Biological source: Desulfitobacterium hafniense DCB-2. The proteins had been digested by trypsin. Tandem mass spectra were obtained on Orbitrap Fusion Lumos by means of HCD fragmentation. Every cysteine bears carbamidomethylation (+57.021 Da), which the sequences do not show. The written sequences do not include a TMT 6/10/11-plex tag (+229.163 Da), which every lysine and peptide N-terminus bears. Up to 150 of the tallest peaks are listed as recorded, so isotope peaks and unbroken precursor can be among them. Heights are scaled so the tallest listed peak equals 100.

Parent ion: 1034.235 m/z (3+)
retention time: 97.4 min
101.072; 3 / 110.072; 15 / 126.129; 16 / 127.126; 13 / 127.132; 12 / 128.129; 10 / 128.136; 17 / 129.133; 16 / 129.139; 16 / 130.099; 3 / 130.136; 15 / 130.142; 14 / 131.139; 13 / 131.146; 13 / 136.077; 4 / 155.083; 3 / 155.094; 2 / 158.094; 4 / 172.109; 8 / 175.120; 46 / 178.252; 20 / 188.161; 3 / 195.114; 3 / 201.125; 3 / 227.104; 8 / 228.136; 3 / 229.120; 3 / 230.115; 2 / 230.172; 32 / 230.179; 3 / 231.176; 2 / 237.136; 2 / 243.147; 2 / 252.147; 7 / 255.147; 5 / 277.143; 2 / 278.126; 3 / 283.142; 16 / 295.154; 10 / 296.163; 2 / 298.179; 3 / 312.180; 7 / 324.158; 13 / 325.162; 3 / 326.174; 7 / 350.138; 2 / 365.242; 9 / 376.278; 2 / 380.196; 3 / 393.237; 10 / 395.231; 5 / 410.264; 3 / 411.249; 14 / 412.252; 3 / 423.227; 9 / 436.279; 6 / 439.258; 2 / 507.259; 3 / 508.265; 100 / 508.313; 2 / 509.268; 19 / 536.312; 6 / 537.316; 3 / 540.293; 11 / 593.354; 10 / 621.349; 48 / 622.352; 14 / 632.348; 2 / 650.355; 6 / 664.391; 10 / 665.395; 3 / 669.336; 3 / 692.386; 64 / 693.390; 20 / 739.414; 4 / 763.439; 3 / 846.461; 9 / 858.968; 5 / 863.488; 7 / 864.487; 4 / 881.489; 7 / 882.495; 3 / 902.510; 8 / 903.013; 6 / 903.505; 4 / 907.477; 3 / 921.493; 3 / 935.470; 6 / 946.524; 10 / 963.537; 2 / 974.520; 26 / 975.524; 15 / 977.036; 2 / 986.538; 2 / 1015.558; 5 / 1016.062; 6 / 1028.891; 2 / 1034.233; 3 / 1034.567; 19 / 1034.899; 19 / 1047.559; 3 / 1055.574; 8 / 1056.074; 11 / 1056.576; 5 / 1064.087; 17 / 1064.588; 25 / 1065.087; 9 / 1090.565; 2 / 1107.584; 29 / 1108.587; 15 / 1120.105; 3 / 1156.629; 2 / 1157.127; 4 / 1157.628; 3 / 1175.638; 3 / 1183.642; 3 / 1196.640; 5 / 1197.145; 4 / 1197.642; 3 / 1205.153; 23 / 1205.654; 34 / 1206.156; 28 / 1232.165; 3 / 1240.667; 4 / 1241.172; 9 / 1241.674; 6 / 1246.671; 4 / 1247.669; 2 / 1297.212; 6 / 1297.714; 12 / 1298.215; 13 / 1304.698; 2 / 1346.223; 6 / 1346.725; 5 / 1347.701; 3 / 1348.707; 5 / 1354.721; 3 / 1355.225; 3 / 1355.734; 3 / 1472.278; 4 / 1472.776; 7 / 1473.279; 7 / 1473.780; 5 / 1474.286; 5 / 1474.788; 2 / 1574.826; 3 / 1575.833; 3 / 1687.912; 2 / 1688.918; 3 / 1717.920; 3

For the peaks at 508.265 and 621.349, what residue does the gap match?
The interval measures 113.084 and matches leucine or isoleucine (L/I), residue mass 113.084.

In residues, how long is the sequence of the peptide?
It contains 25 residues.

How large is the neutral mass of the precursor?
It comes to 3099.683 Da, via (m/z − 1.00728) × 3.

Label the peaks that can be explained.
175.12  y1 +R
312.18  y2 +H
411.25  y3 +V
540.29  y4 +E
669.34  y5 +E
881.49  y7 +VI
1107.58  y9 +PE
632.35  y10^2 +R
739.41  y12^2 +IT
902.51  y15^2 +VLN
1015.56  y17^2 +PE
1064.09  y18^2 +P
1156.63  y20^2 +GQ
1205.15  y21^2 +P
1240.67  y22^2 +A
1297.21  y23^2 +L
1354.72  y24^2 +D
393.24  b1 +Y
508.27  b2 +D
621.35  b3 +L
692.39  b4 +A
846.46  b6 +PG
974.52  b7 +Q
158.09  y1-NH3
295.15  y2-NH3
1090.57  y9-NH3
1246.67  y10-NH3
1347.70  y11-NH3
1574.83  y13-NH3
1687.91  y14-NH3
1055.57  y18-NH3^2
1196.64  y21-NH3^2
1232.17  y22-NH3^2
1346.22  y24-NH3^2
365.24  a1
593.35  a3
664.39  a4
946.52  a7
1034.23  prec^3
155.08  int. PG
195.11  int. PP
201.13  int. DL-CO
227.10  int. PE
228.14  int. LN
229.12  int. DL
237.14  int. VH
283.14  int. PGQ
324.16  int. PPE
326.17  int. PEV
380.20  int. PGQP
423.23  int. PPEV
439.26  int. PEVL
536.31  int. PPEVL
650.36  int. PPEVLN
101.07  Q immonium
110.07  H immonium
136.08  Y immonium
230.17  tag ion
126.13  tag reporter
127.13  tag reporter
127.13  tag reporter
128.13  tag reporter
128.14  tag reporter
129.13  tag reporter
129.14  tag reporter
130.14  tag reporter
130.14  tag reporter
131.14  tag reporter
131.15  tag reporter
231.18  tag ion isotope
325.16  int. PPE isotope
412.25  y3 isotope
509.27  b2 isotope
537.32  int. PPEVL isotope
622.35  b3 isotope
665.40  a4 isotope
693.39  b4 isotope
882.50  y7 isotope
903.01  y15^2 isotope
975.52  b7 isotope
1016.06  y17^2 isotope
1056.07  y18-NH3^2 isotope
1056.58  y18-NH3^2 2nd isotope
1064.59  y18^2 isotope
1065.09  y18^2 2nd isotope
1108.59  y9 isotope
1157.13  y20^2 isotope
1157.63  y20^2 2nd isotope
1197.15  y21-NH3^2 isotope
1197.64  y21-NH3^2 2nd isotope
1205.65  y21^2 isotope
1206.16  y21^2 2nd isotope
1241.17  y22^2 isotope
1241.67  y22^2 2nd isotope
1247.67  y10-NH3 isotope
1297.71  y23^2 isotope
1298.22  y23^2 2nd isotope
1346.73  y24-NH3^2 isotope
1348.71  y11-NH3 isotope
1355.23  y24^2 isotope
1355.73  y24^2 2nd isotope
1575.83  y13-NH3 isotope
1688.92  y14-NH3 isotope

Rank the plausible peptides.
YDLAPGQPPEVLNITRPEVIEEVHR [very high]

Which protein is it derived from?
Homocysteine S-methyltransferase (Dhaf_0839, B8FX16), residues 22 to 46.

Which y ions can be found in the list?
y1, y2, y3, y4, y5, y7, y9, y10, y12, y15, y17, y18, y20, y21, y22, y23 and y24.

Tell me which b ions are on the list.
b1, b2, b3, b4, b6 and b7.

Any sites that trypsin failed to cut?
It has none.